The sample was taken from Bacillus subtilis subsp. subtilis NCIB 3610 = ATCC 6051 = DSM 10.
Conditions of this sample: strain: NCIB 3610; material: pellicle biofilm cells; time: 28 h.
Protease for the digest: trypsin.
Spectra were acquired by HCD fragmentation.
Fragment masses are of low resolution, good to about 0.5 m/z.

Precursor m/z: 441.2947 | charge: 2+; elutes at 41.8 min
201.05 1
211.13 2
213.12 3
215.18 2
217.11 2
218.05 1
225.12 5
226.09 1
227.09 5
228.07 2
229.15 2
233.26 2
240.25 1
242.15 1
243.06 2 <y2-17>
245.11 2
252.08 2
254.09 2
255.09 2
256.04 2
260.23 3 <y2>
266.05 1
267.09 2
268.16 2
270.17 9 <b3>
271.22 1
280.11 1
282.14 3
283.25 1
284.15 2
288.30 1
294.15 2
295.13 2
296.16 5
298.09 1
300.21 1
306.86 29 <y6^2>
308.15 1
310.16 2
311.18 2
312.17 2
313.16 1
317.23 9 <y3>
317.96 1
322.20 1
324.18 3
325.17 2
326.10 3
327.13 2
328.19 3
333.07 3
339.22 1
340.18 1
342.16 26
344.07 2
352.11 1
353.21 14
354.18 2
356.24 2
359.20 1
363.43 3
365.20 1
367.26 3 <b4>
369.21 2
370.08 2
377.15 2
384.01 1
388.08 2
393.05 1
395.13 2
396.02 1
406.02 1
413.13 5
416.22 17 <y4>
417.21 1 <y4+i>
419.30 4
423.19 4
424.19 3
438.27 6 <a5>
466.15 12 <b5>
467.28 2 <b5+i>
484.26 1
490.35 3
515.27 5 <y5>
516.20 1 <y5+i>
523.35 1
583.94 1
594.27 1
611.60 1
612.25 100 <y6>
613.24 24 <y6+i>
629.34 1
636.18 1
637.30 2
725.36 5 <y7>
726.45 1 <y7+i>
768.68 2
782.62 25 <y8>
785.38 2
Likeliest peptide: VGIPVVGIK, 0.99
Mods: none | Cleavages seen: 7 of 8 | Protein match: Aminopeptidase YwaD (ywaD, P25152) | Protein positions: 194-202 | Organism: Bacillus subtilis | Order taken from the database: I8-K9